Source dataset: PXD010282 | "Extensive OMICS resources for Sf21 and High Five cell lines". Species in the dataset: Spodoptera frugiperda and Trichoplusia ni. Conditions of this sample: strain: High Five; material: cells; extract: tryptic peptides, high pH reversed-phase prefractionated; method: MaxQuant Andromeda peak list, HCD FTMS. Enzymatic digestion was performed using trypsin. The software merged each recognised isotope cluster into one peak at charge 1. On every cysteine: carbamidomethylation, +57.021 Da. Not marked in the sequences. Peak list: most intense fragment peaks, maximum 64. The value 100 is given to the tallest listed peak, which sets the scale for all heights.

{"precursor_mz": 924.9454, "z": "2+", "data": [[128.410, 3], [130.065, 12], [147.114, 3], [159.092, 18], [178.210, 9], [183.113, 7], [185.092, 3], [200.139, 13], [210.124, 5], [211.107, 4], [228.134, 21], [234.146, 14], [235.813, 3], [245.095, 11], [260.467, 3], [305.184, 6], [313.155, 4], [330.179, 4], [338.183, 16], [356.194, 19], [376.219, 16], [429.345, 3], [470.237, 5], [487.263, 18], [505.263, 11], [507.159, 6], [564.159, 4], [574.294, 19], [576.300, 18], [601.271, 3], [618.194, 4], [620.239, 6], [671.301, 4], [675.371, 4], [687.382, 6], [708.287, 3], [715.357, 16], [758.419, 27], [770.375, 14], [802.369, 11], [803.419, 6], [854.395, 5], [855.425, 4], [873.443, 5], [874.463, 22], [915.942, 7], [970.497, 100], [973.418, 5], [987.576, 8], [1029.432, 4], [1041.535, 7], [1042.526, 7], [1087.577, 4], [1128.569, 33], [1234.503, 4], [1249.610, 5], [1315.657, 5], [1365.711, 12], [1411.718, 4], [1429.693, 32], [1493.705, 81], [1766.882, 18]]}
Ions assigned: y1 (147.114) | y2 (234.146) | y3 (305.184) | y4 (376.219) | y5 (505.263) | y6 (576.300) | y7 (675.371) | y8 (803.419) | y9 (874.463) | y12 (1249.610) | y14 (1493.705) | b2 (228.134) | b3 (356.194) | y15-H2O++ (802.369) | b2-H2O (210.124) | b2-NH3 (211.107) | b3-H2O (338.183) | b9-NH3 (1029.432) | a2 (200.139) | p-H2O++ (915.942) | PM[+15.9949]M[+15.9949]D internal (507.159)
Leading candidate: QVQPM[+15.9949]M[+15.9949]DLAQVAEAASK (0.99)
Formula: C76H129N21O28S2
Theoretical neutral mass: 1847.8757 Da
Precursor error: +0.3 ppm
Intensity explained: 39%
Cleavages seen: 12 of 16
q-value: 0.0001
Protein: Eukaryotic translation initiation factor 3 subunit F (LOC113506587, A0A7E5WWK3)
Location: 179-195
Precursor neutral mass: 1847.876 Da